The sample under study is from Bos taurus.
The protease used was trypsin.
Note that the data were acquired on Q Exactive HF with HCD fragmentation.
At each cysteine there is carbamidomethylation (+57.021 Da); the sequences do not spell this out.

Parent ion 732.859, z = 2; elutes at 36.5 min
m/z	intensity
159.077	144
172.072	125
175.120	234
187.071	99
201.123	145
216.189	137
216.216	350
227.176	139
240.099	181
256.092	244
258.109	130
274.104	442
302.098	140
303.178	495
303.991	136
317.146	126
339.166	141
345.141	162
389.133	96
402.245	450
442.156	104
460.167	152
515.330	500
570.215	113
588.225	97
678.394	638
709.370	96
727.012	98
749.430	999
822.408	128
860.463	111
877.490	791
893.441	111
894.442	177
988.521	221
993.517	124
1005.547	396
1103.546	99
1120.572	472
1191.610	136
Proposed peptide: ASDADQQAYLVQR
Posterior probability: 0.99
Molecular formula: C61H97N19O23
Monoisotopic mass: 1463.7005 Da
Cleavages seen: 11 of 12
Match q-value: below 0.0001
Organism: Bos taurus
Observed mass: 1463.703 Da
Peaks accounted for:
159.077	144	b_2
172.072	125	unknown
175.120	234	y_1
187.071	99	int. DA
201.123	145	unknown
216.189	137	unknown
216.216	350	unknown
227.176	139	unknown
240.099	181	unknown
256.092	244	b_3-H2O
258.109	130	unknown
274.104	442	b_3
302.098	140	int. DAD
303.178	495	y_2
303.991	136	unknown
317.146	126	a_4
339.166	141	unknown
345.141	162	b_4
389.133	96	int. SDAD
402.245	450	y_3
442.156	104	b_5-H2O
460.167	152	b_5
515.330	500	y_4
570.215	113	b_6-H2O
588.225	97	b_6
678.394	638	y_5
709.370	96	unknown
727.012	98	unknown
749.430	999	y_6
822.408	128	unknown
860.463	111	y_7-NH3
877.490	791	y_7
893.441	111	unknown
894.442	177	unknown
988.521	221	y_8-NH3
993.517	124	unknown
1005.547	396	y_8
1103.546	99	y_9-NH3
1120.572	472	y_9
1191.610	136	y_10